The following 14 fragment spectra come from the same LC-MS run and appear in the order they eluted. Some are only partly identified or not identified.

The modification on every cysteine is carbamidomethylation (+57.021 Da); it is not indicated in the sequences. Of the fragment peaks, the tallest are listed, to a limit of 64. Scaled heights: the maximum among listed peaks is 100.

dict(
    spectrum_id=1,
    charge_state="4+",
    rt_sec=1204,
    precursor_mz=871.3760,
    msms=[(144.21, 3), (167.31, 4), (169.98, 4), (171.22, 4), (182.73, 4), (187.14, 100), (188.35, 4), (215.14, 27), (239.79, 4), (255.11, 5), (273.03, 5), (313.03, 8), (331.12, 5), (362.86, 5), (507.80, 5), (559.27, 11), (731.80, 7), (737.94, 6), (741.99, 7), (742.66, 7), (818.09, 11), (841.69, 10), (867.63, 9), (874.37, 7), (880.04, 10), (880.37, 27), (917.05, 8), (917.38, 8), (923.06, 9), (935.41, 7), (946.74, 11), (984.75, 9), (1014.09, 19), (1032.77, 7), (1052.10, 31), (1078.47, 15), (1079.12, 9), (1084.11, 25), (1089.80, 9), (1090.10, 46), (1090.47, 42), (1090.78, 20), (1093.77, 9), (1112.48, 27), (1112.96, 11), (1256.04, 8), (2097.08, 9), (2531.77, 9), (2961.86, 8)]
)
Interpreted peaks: 187.14 -> a2, 215.14 -> b2, 741.99 -> y20 3+, 841.69 -> y23 3+, 874.37 -> y16 2+, 880.04 -> y24 3+, 880.37 -> y24 3+ iso1, 984.75 -> y27 3+, 1032.77 -> y29 3+, 1089.80 -> y31 3+, 1112.48 -> y20 2+
Top hit: TLNGGSDAQDGNQPQHNGESNEDSKDNHEASTK with an M+1 precursor (prob. 0.35); TLN[+0.9840]GGSDAQDGNQPQHNGESNEDSKDNHEASTK (prob. 0.15)

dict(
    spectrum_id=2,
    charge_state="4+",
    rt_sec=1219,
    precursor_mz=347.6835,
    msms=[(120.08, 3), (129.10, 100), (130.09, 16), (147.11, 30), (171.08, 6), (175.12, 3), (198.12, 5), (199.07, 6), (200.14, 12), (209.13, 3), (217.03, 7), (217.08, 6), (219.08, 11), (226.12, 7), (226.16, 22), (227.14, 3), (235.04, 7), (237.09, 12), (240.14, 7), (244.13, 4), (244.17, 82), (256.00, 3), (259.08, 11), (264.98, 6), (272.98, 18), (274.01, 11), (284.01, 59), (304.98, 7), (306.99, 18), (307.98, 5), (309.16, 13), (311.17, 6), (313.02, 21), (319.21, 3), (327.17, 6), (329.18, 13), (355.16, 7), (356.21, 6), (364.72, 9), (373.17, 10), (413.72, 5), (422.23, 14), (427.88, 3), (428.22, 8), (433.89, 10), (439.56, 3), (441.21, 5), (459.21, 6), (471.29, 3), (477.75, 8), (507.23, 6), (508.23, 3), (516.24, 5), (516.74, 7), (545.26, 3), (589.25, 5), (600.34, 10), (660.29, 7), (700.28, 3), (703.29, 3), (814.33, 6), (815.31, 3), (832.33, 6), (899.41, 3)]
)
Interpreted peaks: 129.10 -> y1-H2O, 130.09 -> y1-NH3, 147.11 -> y1, 200.14 -> b2, 226.16 -> y2-H2O, 227.14 -> y2-NH3, 244.17 -> y2, 311.17 -> b3-H2O, 329.18 -> b3, 355.16 -> EDK-H2O internal, 356.21 -> y6-NH3 2+, 364.72 -> y6 2+, 373.17 -> EDK internal, 413.72 -> y7-NH3 2+, 422.23 -> y7 2+, 439.56 -> y11 3+, 459.21 -> b8 2+, 471.29 -> y4, 477.75 -> y8-H2O 2+, 507.23 -> b9-H2O 2+, 516.24 -> b9 2+, 545.26 -> b5, 600.34 -> y5, 660.29 -> b6, 899.41 -> b8-H2O
Top hit: AKESEDKENLPK (prob. 0.99)

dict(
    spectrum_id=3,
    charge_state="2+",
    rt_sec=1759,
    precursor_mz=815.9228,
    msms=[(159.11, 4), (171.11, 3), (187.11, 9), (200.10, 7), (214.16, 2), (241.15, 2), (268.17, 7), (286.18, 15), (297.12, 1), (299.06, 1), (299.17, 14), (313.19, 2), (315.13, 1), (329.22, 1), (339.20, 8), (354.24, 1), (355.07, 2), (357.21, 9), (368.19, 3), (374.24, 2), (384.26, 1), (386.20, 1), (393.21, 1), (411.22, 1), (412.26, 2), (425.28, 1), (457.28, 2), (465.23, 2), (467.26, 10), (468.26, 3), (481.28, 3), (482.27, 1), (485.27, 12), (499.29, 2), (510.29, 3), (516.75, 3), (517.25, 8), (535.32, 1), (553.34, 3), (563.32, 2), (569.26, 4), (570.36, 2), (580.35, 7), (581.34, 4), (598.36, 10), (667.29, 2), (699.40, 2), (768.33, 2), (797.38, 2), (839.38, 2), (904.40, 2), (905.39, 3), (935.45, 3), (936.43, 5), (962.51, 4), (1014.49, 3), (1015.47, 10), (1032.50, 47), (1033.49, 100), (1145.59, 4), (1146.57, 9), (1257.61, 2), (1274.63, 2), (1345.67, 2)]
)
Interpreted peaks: 159.11 -> a2, 171.11 -> VA internal, 187.11 -> b2, 200.10 -> AQ internal, 268.17 -> b3-H2O, 286.18 -> b3, 299.17 -> VAQ internal, 313.19 -> AQI internal, 329.22 -> a4, 339.20 -> b4-H2O, 357.21 -> b4, 412.26 -> VAQI internal, 457.28 -> a5, 465.23 -> y5, 467.26 -> b5-H2O, 485.27 -> b5, 517.25 -> y11 2+, 569.26 -> PPATSN[+0.9840] internal, 570.36 -> a6, 580.35 -> b6-H2O, 598.36 -> b6, 667.29 -> y7, 768.33 -> y8, 839.38 -> y9, 936.43 -> y10, 1015.47 -> y11-H2O, 1033.49 -> y11, 1146.57 -> y12, 1257.61 -> y13-NH3, 1274.63 -> y13, 1345.67 -> y14
Top hit: SVVAQIPPATSN[+0.9840]GSSSK (prob. 0.99)

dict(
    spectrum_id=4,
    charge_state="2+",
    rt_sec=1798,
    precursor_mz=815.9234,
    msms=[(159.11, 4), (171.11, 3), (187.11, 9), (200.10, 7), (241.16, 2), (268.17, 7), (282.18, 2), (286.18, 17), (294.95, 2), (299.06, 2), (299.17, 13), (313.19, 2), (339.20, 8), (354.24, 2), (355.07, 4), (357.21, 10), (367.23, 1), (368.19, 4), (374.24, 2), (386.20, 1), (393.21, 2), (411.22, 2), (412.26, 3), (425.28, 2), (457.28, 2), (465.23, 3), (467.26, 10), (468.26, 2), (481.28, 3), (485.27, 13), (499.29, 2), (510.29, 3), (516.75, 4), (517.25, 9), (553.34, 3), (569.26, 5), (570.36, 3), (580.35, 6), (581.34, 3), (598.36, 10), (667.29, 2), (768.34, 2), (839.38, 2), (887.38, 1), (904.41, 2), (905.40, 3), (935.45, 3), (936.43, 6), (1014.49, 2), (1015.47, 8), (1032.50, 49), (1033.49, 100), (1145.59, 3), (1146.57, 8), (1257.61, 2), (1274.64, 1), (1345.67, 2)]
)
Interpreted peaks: 159.11 -> a2, 171.11 -> VA internal, 187.11 -> b2, 200.10 -> AQ internal, 268.17 -> b3-H2O, 286.18 -> b3, 299.17 -> VAQ internal, 313.19 -> AQI internal, 339.20 -> b4-H2O, 357.21 -> b4, 457.28 -> a5, 465.23 -> y5, 467.26 -> b5-H2O, 485.27 -> b5, 517.25 -> y11 2+, 569.26 -> PPATSN[+0.9840] internal, 570.36 -> a6, 580.35 -> b6-H2O, 581.34 -> b6-NH3, 598.36 -> b6, 667.29 -> y7, 768.34 -> y8, 839.38 -> y9, 936.43 -> y10, 1015.47 -> y11-H2O, 1033.49 -> y11, 1146.57 -> y12, 1257.61 -> y13-NH3, 1274.64 -> y13, 1345.67 -> y14
Top hit: SVVAQIPPATSN[+0.9840]GSSSK (prob. 0.99)

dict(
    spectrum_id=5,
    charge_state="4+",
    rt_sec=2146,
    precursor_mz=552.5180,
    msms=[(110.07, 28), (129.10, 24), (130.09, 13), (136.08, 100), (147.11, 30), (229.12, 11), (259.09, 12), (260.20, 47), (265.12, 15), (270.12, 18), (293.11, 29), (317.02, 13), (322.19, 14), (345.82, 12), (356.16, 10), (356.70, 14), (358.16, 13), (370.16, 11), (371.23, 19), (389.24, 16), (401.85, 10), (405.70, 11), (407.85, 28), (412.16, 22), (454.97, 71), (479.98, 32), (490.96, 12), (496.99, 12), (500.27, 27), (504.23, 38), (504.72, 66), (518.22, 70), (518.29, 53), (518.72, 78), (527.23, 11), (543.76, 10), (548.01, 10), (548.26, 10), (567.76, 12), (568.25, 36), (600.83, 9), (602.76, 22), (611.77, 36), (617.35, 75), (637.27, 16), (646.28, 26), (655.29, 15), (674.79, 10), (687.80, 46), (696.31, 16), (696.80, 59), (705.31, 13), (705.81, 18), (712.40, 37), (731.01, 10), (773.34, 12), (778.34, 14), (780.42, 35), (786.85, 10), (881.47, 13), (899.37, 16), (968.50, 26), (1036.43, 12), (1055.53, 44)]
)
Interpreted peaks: 110.07 -> imm(H), 129.10 -> y1-H2O, 130.09 -> y1-NH3, 136.08 -> imm(Y), 147.11 -> y1, 229.12 -> VE internal, 259.09 -> EE internal, 260.20 -> y2, 265.12 -> TY internal, 358.16 -> VEE internal, 371.23 -> y3-H2O, 389.24 -> y3, 412.16 -> b3-H2O, 500.27 -> y4-H2O, 518.22 -> b9-H2O 2+, 518.29 -> y4, 518.72 -> b9-NH3 2+, 527.23 -> b9 2+, 548.01 -> parent-H2O 4+, 548.26 -> parent-NH3 4+, 567.76 -> b10-H2O 2+, 568.25 -> b10-NH3 2+, 611.77 -> b11-NH3 2+, 617.35 -> y5, 655.29 -> b12-NH3 2+, 705.31 -> b13-H2O 2+, 705.81 -> b13-NH3 2+, 780.42 -> y6, 786.85 -> b14-H2O 2+, 881.47 -> y7, 899.37 -> b8-NH3, 968.50 -> y8, 1036.43 -> b9-NH3, 1055.53 -> y9
Top hit: QWDDRGTGHVSSTYVEELK (prob. 0.99)

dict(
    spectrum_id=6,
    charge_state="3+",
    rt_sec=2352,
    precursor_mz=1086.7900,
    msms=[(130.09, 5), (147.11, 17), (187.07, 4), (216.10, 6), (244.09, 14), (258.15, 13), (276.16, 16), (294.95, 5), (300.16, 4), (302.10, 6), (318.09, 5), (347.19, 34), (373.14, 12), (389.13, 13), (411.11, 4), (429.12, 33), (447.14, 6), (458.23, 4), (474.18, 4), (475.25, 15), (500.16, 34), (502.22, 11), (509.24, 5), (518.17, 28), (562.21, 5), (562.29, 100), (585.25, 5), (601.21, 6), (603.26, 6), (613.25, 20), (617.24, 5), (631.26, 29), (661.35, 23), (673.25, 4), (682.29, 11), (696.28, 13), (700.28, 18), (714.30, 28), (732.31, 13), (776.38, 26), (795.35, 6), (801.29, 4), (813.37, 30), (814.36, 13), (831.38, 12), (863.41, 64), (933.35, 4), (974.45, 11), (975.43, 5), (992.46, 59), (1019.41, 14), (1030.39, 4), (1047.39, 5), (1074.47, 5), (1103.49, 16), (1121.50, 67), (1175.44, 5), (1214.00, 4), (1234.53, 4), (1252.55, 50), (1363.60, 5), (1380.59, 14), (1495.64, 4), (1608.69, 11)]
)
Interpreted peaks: 130.09 -> y1-NH3, 147.11 -> y1, 187.07 -> DA internal, 216.10 -> SQ internal, 244.09 -> NE internal, 258.15 -> y2-H2O, 276.16 -> y2, 300.16 -> DAL internal, 302.10 -> DDA internal, 318.09 -> SDD internal, 347.19 -> y3, 373.14 -> NEE internal, 389.13 -> SDDA internal, 429.12 -> b4-H2O, 447.14 -> b4, 458.23 -> y4-NH3, 475.25 -> y4, 500.16 -> b5-H2O, 518.17 -> b5, 562.29 -> y5, 603.26 -> a6, 613.25 -> b6-H2O, 631.26 -> b6, 661.35 -> y6, 682.29 -> y12-NH3 2+, 714.30 -> b7-H2O, 732.31 -> b7, 776.38 -> y7, 813.37 -> b8-H2O, 831.38 -> b8, 863.41 -> y8, 974.45 -> y9-H2O, 975.43 -> y9-NH3, 992.46 -> y9, 1019.41 -> y18-NH3 2+, 1103.49 -> y10-H2O, 1121.50 -> y10, 1214.00 -> y21 2+, 1234.53 -> y11-H2O, 1252.55 -> y11, 1380.59 -> y12, 1608.69 -> y14
Top hit: ESDDALTVNEETSEENNQMEESDVSQAEK with an M+1 precursor (prob. 0.90)

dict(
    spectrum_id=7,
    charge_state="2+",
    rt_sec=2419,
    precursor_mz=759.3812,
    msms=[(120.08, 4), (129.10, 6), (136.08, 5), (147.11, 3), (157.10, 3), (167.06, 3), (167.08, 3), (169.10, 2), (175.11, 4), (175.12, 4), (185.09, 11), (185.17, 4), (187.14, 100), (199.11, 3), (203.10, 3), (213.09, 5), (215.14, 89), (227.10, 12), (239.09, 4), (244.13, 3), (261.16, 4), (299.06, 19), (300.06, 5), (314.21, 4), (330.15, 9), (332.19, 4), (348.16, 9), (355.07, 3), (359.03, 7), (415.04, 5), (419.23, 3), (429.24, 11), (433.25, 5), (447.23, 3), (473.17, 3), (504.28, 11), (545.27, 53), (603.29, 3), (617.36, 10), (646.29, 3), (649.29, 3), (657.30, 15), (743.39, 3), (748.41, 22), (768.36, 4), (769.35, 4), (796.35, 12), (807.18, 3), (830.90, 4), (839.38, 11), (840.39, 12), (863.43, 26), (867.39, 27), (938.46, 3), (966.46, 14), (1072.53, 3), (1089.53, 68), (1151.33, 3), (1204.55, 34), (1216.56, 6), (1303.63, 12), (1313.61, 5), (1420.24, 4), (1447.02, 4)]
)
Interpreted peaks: 129.10 -> y1-H2O, 147.11 -> y1, 185.09 -> DP-CO internal, 187.14 -> a2, 199.11 -> PE-CO internal, 213.09 -> DP internal, 215.14 -> b2, 227.10 -> PE internal, 244.13 -> y2-NH3, 261.16 -> y2, 314.21 -> b3, 332.19 -> y3, 429.24 -> b4, 433.25 -> y4, 473.17 -> PEN[+0.9840]M internal, 504.28 -> y5, 545.27 -> y10 2+, 617.36 -> y6, 748.41 -> y7, 863.43 -> y8, 1089.53 -> y10, 1204.55 -> y11, 1303.63 -> y12
Top hit: TLVDPEN[+0.9840]MLATANK (prob. 0.99)

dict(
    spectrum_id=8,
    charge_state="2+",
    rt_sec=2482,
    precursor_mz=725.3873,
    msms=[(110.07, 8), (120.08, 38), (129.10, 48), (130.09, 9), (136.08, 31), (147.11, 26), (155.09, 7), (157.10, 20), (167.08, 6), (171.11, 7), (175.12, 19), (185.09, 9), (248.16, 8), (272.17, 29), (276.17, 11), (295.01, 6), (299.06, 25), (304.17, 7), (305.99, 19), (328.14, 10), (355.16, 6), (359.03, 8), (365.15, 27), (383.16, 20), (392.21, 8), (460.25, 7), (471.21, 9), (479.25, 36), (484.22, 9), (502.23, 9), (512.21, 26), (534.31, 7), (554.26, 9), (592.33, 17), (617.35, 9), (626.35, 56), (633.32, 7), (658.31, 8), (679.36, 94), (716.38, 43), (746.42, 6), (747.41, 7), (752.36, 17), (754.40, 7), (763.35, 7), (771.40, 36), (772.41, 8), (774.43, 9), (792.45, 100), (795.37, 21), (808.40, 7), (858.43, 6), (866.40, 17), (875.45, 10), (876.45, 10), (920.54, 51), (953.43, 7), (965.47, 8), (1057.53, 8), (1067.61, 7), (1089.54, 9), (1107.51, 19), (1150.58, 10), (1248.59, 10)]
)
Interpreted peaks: 120.08 -> imm(F), 129.10 -> y1-H2O, 130.09 -> y1-NH3, 147.11 -> y1, 157.10 -> SP-CO internal, 167.08 -> SP-H2O internal, 185.09 -> SP internal, 248.16 -> y2, 276.17 -> FK internal, 355.16 -> a4, 365.15 -> b4-H2O, 383.16 -> b4, 392.21 -> y4, 460.25 -> PSFK internal, 479.25 -> y5, 512.21 -> b5-H2O, 534.31 -> y10 2+, 592.33 -> y6, 617.35 -> y12-H2O 2+, 626.35 -> y12 2+, 658.31 -> b6, 679.36 -> y7, 716.38 -> parent-H2O 2+, 771.40 -> b7, 774.43 -> y8-H2O, 792.45 -> y8, 858.43 -> b8, 920.54 -> y9, 1067.61 -> y10
Top hit: [-17.0265]-QSPSFKLSLSSGTK (prob. 0.99)

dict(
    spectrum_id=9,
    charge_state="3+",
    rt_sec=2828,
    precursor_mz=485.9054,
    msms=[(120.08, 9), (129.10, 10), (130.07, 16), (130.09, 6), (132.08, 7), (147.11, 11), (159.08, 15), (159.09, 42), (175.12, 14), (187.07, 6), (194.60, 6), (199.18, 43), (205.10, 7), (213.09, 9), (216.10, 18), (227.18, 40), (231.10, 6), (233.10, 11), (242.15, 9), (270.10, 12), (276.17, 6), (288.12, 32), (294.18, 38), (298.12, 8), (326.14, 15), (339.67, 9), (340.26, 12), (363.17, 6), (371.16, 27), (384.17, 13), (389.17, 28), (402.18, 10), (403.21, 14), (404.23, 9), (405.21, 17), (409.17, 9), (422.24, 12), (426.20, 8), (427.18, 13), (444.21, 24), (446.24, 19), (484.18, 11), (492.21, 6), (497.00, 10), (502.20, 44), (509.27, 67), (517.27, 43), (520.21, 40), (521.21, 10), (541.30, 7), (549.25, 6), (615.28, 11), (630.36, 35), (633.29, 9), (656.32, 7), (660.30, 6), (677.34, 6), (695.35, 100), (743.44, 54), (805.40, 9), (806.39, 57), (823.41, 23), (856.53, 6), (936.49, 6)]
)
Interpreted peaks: 120.08 -> imm(F), 129.10 -> y1-H2O, 130.09 -> y1-NH3, 147.11 -> y1, 159.08 -> b2, 159.09 -> imm(W), 187.07 -> GE internal, 205.10 -> TM-CO internal, 213.09 -> ET-H2O internal, 216.10 -> SQ internal, 231.10 -> ET internal, 233.10 -> TM internal, 242.15 -> IQ internal, 276.17 -> y2-H2O, 288.12 -> b3, 294.18 -> y2, 339.67 -> y5-NH3 2+, 363.17 -> SQF internal, 371.16 -> b4-H2O, 384.17 -> QWS-H2O internal, 389.17 -> b4, 402.18 -> QWS internal, 403.21 -> y6-H2O 2+, 404.23 -> y3-H2O, 405.21 -> y3-NH3, 422.24 -> y3, 502.20 -> b5-H2O, 509.27 -> y4, 520.21 -> b5, 549.25 -> WSQF internal, 615.28 -> b6-H2O, 633.29 -> b6, 677.34 -> y5-H2O, 695.35 -> y5, 805.40 -> y6-H2O, 806.39 -> y6-NH3, 823.41 -> y6, 936.49 -> y7
Top hit: TGETMIQWSQFK (prob. 0.99)

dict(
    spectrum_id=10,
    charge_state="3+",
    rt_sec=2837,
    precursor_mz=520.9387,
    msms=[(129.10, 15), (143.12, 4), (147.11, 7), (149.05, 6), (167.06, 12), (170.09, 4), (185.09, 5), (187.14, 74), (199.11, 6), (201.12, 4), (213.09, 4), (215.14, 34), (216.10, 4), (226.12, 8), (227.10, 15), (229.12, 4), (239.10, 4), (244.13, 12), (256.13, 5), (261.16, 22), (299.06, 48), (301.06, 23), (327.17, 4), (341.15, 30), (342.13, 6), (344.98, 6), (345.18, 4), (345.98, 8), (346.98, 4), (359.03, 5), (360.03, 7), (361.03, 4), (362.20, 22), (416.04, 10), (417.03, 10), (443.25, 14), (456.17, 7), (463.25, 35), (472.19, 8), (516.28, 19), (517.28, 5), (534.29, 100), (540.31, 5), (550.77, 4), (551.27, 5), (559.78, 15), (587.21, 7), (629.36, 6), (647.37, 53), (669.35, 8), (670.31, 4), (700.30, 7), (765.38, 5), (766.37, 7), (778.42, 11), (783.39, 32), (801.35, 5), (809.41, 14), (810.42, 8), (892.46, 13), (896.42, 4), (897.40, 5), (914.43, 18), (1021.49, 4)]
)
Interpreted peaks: 129.10 -> y1-H2O, 147.11 -> y1, 185.09 -> DP-CO internal, 187.14 -> a2, 199.11 -> PE-CO internal, 201.12 -> ID-CO internal, 213.09 -> DP internal, 215.14 -> b2, 216.10 -> TN internal, 227.10 -> PE internal, 229.12 -> ID internal, 244.13 -> y2-NH3, 261.16 -> y2, 341.15 -> PEN internal, 342.13 -> DPE internal, 345.18 -> y3-NH3, 362.20 -> y3, 443.25 -> b4, 456.17 -> DPEN internal, 463.25 -> y4, 472.19 -> PENM internal, 516.28 -> y5-H2O, 534.29 -> y5, 550.77 -> y10-H2O 2+, 551.27 -> y10-NH3 2+, 559.78 -> y10 2+, 629.36 -> y6-H2O, 647.37 -> y6, 669.35 -> b6, 765.38 -> b7-H2O, 766.37 -> b7-NH3, 778.42 -> y7, 783.39 -> b7, 892.46 -> y8, 896.42 -> b8-H2O, 897.40 -> b8-NH3, 914.43 -> b8
Top hit: TLIDPENMLATTNK (prob. 0.99)

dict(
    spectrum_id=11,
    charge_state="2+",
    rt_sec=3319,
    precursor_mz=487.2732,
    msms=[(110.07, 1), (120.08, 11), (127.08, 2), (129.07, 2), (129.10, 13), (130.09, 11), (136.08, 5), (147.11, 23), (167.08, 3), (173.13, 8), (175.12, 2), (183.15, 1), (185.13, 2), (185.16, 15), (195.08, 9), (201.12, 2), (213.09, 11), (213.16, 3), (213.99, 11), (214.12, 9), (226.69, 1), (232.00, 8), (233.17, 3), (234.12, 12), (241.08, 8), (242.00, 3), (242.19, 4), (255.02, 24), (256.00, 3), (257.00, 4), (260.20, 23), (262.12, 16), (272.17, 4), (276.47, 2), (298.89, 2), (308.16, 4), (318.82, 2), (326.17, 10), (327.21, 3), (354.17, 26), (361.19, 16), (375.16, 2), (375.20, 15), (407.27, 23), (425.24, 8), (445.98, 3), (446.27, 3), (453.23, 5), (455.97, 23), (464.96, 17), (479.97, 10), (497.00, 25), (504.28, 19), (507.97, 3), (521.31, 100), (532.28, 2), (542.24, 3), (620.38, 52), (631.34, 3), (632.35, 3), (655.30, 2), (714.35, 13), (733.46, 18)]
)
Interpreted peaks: 120.08 -> imm(F), 129.10 -> y1-H2O, 130.09 -> y1-NH3, 147.11 -> y1, 185.16 -> LV-CO internal, 213.09 -> a2, 213.16 -> LV internal, 214.12 -> VN internal, 234.12 -> NF-CO internal, 241.08 -> b2, 242.19 -> y2-H2O, 260.20 -> y2, 262.12 -> NF internal, 326.17 -> a3, 327.21 -> LVN internal, 354.17 -> b3, 361.19 -> VNF internal, 375.20 -> NFL internal, 407.27 -> y3, 425.24 -> a4, 453.23 -> b4, 504.28 -> y4-NH3, 521.31 -> y4, 620.38 -> y5, 714.35 -> b6, 733.46 -> y6
Top hit: [-17.0265]-QELVNFLK (prob. 0.99)

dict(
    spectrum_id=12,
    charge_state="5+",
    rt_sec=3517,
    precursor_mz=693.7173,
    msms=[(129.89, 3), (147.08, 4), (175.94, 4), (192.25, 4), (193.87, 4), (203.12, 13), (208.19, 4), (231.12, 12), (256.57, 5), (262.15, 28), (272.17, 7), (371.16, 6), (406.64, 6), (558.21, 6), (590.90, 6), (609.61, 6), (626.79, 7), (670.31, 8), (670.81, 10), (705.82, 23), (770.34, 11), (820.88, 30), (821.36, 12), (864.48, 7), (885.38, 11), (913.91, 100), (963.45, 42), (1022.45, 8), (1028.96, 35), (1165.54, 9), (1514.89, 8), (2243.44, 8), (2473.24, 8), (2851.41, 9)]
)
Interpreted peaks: 203.12 -> VM-CO internal, 231.12 -> VM internal, 262.15 -> y2, 371.16 -> b4-H2O, 609.61 -> y17 3+, 626.79 -> y11 2+, 670.31 -> y12 2+, 670.81 -> y12 2+ iso1, 705.82 -> y13 2+, 770.34 -> y14 2+, 820.88 -> y15 2+, 885.38 -> y16 2+, 913.91 -> y17 2+, 963.45 -> y18 2+, 1028.96 -> y19 2+, 1165.54 -> y10
Top hit: ETASQTTSSEISSVMVGETEASSSSQDKDKDSR (prob. 0.90)

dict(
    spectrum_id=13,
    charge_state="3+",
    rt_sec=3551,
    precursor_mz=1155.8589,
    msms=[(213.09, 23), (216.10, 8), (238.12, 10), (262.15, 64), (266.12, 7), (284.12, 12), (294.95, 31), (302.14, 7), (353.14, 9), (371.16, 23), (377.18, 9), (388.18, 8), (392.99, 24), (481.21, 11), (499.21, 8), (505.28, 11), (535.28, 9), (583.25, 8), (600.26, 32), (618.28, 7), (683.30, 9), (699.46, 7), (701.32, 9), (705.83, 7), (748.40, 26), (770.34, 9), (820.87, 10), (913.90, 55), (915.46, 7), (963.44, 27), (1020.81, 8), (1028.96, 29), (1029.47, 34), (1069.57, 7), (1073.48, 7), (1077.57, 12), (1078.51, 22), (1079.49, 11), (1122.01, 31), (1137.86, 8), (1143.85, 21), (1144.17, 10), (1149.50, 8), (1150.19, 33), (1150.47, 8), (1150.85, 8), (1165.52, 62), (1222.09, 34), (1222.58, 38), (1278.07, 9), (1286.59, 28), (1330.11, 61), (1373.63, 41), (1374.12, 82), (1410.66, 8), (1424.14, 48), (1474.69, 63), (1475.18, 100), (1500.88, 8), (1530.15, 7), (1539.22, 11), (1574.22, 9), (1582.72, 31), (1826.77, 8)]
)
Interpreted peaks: 213.09 -> b2-H2O, 216.10 -> SQ internal, 262.15 -> y2, 284.12 -> b3-H2O, 302.14 -> b3, 371.16 -> b4-H2O, 377.18 -> y3, 388.18 -> TASQ internal, 499.21 -> b5-H2O, 505.28 -> y4, 600.26 -> b6-H2O, 618.28 -> b6, 701.32 -> b7-H2O, 705.83 -> y13 2+, 748.40 -> y6, 770.34 -> y14 2+, 820.87 -> y15 2+, 913.90 -> y17 2+, 963.44 -> y18 2+, 1028.96 -> y19 2+, 1078.51 -> y9, 1122.01 -> y21 2+, 1149.50 -> parent-H2O 3+, 1278.07 -> y24-NH3 2+, 1286.59 -> y24 2+, 1330.11 -> y25 2+, 1373.63 -> y26 2+, 1374.12 -> y26 2+ iso1, 1410.66 -> y13, 1424.14 -> y27 2+, 1474.69 -> y28 2+
Top hit: ETASQTTSSEISSVMVGETEASSSSQDKDKDSR with an M+1 precursor (prob. 0.90)

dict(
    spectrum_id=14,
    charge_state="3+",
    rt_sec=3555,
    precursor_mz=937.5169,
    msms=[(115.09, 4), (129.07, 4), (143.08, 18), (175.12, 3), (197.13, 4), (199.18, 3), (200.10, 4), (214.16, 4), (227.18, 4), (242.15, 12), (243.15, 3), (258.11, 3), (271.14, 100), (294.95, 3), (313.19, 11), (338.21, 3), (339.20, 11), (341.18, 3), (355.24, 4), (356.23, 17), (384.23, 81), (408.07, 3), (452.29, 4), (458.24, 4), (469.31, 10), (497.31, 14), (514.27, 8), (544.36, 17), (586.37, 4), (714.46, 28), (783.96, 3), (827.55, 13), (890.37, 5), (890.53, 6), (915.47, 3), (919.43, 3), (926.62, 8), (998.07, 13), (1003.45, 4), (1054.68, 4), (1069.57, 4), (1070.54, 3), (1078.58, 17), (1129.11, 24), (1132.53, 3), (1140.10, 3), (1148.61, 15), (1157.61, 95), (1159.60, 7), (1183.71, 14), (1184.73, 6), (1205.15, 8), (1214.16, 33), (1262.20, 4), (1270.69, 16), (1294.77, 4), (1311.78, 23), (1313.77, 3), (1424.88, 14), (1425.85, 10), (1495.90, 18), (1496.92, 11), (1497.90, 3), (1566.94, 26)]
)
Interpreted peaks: 115.09 -> a2, 129.07 -> GA internal, 143.08 -> b2, 199.18 -> LI-CO internal, 200.10 -> AQ internal, 214.16 -> QL-CO internal, 227.18 -> LI internal, 242.15 -> QL internal, 243.15 -> a3, 258.11 -> QE internal, 271.14 -> b3, 313.19 -> AQL internal, 355.24 -> QLI internal, 356.23 -> a4, 384.23 -> b4, 469.31 -> a5, 497.31 -> b5, 544.36 -> y5, 714.46 -> y7, 827.55 -> y8, 890.53 -> y17 2+, 926.62 -> y9, 1054.68 -> y10, 1069.57 -> y20-H2O 2+, 1078.58 -> y20 2+, 1129.11 -> y21 2+, 1148.61 -> y22-H2O 2+, 1157.61 -> y22 2+, 1205.15 -> y23-H2O 2+, 1214.16 -> y23 2+, 1262.20 -> y24-NH3 2+, 1270.69 -> y24 2+, 1311.78 -> y12, 1424.88 -> y13, 1495.90 -> y14, 1566.94 -> y15
Top hit: AAQLIGTCSQ[+0.9840]NVAAIQEQVLGLGALRK (prob. 0.95); AAQLIGTCSQN[+0.9840]VAAIQEQVLGLGALRK (prob. 0.05)

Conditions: The sample comes from Homo sapiens. enzyme=trypsin. These are HCD spectra.